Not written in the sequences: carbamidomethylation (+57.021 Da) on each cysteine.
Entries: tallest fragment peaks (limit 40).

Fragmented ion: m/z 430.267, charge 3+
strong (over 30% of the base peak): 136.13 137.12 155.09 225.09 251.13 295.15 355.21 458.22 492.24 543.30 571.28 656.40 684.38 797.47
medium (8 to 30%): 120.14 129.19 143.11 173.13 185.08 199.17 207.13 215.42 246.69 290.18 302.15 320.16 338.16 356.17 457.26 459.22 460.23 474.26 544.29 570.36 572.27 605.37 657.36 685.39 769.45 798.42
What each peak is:
  136.13 immonium Y
  137.12 y1-H2O
  155.09 y1
  246.69 y4(2+)
  251.13 y2-NH3
  295.15 b2
  338.16 y3-NH3
  355.21 y3
  356.17 y3+i
  458.22 b3
  459.22 b3+i
  474.26 y4-H2O
  492.24 y4
  571.28 b4
  572.27 b4+i
  605.37 y5
  684.38 b5
  685.39 b5+i
  797.47 b6
  798.42 b6+i
Proposed sequence: R(+10)QYLLLHSLK(+8)
Posterior probability: 99%
Chemical formula: C47[13C]12H99N11[15N]6O14; Calculated mass: 1287.7782 Da; Matched intensity: 65%; Bonds covered: 7 of 9; From protein: Cullin-associated NEDD8-dissociated protein 1 (CAND1, Q86VP6); Species: Homo sapiens; Measured neutral mass: 1287.779 Da; Residues the ladder does not order: R1-Q2, S8-L9

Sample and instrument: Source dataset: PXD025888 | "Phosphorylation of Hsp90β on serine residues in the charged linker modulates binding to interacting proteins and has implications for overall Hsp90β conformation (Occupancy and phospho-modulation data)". Derived from Homo sapiens. The mass spectrometer used for acquisition was Orbitrap Fusion. Expect fragment mass errors of up to 0.5 m/z.